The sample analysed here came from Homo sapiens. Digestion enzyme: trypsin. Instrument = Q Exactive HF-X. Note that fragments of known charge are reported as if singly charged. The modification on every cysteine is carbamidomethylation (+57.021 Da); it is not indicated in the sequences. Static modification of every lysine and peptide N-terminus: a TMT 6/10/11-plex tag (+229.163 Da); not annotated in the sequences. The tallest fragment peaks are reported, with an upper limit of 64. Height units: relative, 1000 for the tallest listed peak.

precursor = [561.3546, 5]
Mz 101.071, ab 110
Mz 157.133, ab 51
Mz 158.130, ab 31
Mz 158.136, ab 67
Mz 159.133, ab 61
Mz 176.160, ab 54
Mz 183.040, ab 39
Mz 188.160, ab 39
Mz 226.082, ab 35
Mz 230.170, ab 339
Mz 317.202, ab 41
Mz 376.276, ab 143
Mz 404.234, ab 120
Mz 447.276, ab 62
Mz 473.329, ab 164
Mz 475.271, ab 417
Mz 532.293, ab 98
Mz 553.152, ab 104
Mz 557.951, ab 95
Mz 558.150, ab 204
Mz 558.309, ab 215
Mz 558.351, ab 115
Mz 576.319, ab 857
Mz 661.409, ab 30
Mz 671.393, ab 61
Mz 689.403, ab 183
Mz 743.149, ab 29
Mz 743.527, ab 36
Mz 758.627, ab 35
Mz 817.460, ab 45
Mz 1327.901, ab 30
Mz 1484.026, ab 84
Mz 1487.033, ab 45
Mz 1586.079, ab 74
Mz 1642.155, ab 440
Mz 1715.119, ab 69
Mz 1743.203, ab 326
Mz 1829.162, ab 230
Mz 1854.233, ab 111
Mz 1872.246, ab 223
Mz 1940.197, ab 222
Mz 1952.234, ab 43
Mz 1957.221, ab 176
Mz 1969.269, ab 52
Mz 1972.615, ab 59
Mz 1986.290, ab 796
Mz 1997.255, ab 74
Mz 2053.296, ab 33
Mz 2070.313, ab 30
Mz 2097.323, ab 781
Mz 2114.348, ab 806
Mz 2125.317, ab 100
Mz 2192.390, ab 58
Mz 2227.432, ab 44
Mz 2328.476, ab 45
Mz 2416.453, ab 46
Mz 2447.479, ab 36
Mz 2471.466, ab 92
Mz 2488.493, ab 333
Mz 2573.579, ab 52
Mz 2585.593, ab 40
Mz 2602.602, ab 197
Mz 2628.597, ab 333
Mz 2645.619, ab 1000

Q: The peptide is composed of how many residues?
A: A total of 15 residues.

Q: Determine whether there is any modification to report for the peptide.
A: Negative.

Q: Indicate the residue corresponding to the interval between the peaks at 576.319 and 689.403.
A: Difference 113.084, in line with leucine or isoleucine (L/I) (residue mass 113.084).

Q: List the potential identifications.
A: SSATIQNETPKKKPK [firm]

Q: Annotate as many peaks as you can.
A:
  101.07 imm(Q)
  230.17 intact tag
  317.20 b1+
  376.28 y1+
  404.23 b2+
  447.28 a3+
  473.33 y2+
  475.27 b3+
  557.95 prec-NH3^5
  558.15 prec-NH3^5 13C
  558.31 b4-H2O+
  558.35 prec-NH3^5 13C2
  576.32 b4+
  661.41 a5+
  671.39 b5-H2O+
  689.40 b5+
  743.15 y11+++
  817.46 b6+
  1642.16 y6+
  1743.20 y7+
  1854.23 y8-H2O+
  1872.25 y8+
  1969.27 y9-NH3+
  1986.29 y9+
  2097.32 y10-NH3+
  2114.35 y10+
  2227.43 y11+
  2328.48 y12+